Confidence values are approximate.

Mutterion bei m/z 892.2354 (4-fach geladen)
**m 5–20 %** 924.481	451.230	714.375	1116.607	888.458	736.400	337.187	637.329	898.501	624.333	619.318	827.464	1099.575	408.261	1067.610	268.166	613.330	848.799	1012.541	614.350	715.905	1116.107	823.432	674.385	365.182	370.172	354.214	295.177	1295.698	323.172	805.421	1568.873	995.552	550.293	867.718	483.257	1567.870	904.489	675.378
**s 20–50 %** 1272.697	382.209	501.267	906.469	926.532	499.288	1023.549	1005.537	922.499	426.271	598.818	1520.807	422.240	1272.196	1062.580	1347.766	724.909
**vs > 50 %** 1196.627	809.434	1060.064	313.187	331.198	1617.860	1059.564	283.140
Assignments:
331.198	y3
499.288	y5
613.330	y6
714.375	y7
827.464	y8
898.501	y9
1012.541	y10
1099.575	y11
1196.627	y12
598.818	y12^2
1295.698	y13
1520.807	y16
1617.860	y17
809.434	y17^2
1059.564	y22^2
1116.107	y23^2
1272.196	y26^2
268.166	b3
382.209	b4
550.293	b6
637.329	b7
736.400	b8
823.432	b9
924.481	b10
1023.549	b11
724.909	b15^2
313.187	y3-18
365.182	b4-17
619.318	b7-18
805.421	b9-18
906.469	b10-18
1005.537	b11-18
715.905	b15-18^2
354.214	a4
995.552	a11
283.140	internal-PAN
323.172	internal-PPGA
370.172	internal-NPAS
422.240	internal-PPGAV
426.271	internal-PSKL
451.230	internal-PANPA
483.257	internal-PSNAL
501.267	internal-PTSSK
1060.064	y22^2 13C
1116.607	y23^2 13C
1272.697	y26^2 13C
Best match: VPANPASVSTVPSKLPTSSKPPGAVPSNALTNPAPSK
Match probability: 0.98
Lower-ranked matches: none close
Modifications: none
Formula: C157H261N43O51
Bond coverage: 22 of 36
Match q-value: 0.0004
Protein: Mitochondrial antiviral-signaling protein (MAVS, Q7Z434)
Protein's organism: Homo sapiens
Precursor neutral mass: 3564.912 Da
Residues whose order the peaks leave open: V1-A3, P5-A6, P12-K14, P16-K20, P22-A24, P33-A34, P35-K37

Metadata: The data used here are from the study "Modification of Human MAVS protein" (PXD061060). This one is from Homo sapiens. HEK293 cells transfected with MAVS plasmid 24 h; MAVS immunoprecipitated, SDS-PAGE band excised, DTT/iodoacetamide, trypsin in-gel digestion; C18 nanoLC 85-min gradient, Ultimate 3000 coupled to Orbitrap Exploris 480. Sample conditions: strain: HEK293; material: immunoprecipitated MAVS protein gel band; genotype: MAVS overexpression (plasmid transfection); time: 24 h after transfection; extract: MAVS immunoprecipitation, in-gel trypsin digest. The protein sample was treated with trypsin for digestion. Instrument = Orbitrap Exploris 480; fragmentation = HCD.